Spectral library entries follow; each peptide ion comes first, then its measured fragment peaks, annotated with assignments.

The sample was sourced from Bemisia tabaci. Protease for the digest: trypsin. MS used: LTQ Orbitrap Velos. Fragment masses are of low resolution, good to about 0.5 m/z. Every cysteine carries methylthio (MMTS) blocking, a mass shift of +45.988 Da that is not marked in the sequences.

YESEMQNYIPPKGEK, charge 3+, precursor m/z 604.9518
202.06 ... 24
265.22 ... 69 = a2+
293.31 ... 81 = b2+
328.90 ... 35
359.57 ... 17
473.42 ... 16
509.28 ... 19
523.36 ... 46
526.99 ... 20
553.02 ... 17
571.66 ... 21
574.07 ... 18
579.59 ... 20
583.27 ... 75
585.39 ... 18
586.42 ... 41
587.37 ... 77 = y10++
588.20 ... 23
589.13 ... 18
593.02 ... 74
593.82 ... 46
595.43 ... 140
596.41 ... 67
652.98 ... 56 = y11++
655.36 ... 152 = y6+
656.33 ... 47 = y6+ 13C
699.33 ... 39
717.42 ... 44 = y12++
743.06 ... 18
752.07 ... 67
752.89 ... 21
761.04 ... 999 = y13++
761.91 ... 207
773.19 ... 26
800.13 ... 30
816.51 ... 16
825.53 ... 57
882.28 ... 17 = b7+
1027.18 ... 19
1045.35 ... 31 = b8+
Est. probability: 99%

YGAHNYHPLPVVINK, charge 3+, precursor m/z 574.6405
335.58 ... 68
408.57 ... 145
422.49 ... 219 = b7++
440.55 ... 140 = y8++
470.93 ... 128 = b8++
477.74 ... 72 = y12+++
501.59 ... 89 = y13+++
504.52 ... 37
513.41 ... 628
514.34 ... 68
520.57 ... 146
527.34 ... 808 = b9++
528.21 ... 74
557.24 ... 46
562.92 ... 78
565.45 ... 61
566.38 ... 37
589.96 ... 40
625.46 ... 57 = b11++
636.72 ... 137
647.47 ... 80 = y11++
651.49 ... 40 = y6-H2O+
669.42 ... 999 = y6+
670.42 ... 296 = y6+ 13C
671.41 ... 57
675.00 ... 212 = b12++
716.08 ... 130 = y12++
717.09 ... 42
731.52 ... 131 = b13++
732.43 ... 38
751.57 ... 72 = y13++
780.05 ... 106 = y14++
781.00 ... 39
788.60 ... 132 = b14++
789.39 ... 41
843.26 ... 358 = b7+
844.28 ... 145 = b7+ 13C
879.48 ... 159 = y8+
880.49 ... 82 = y8+ 13C
1053.36 ... 41 = b9+
Est. probability: 99%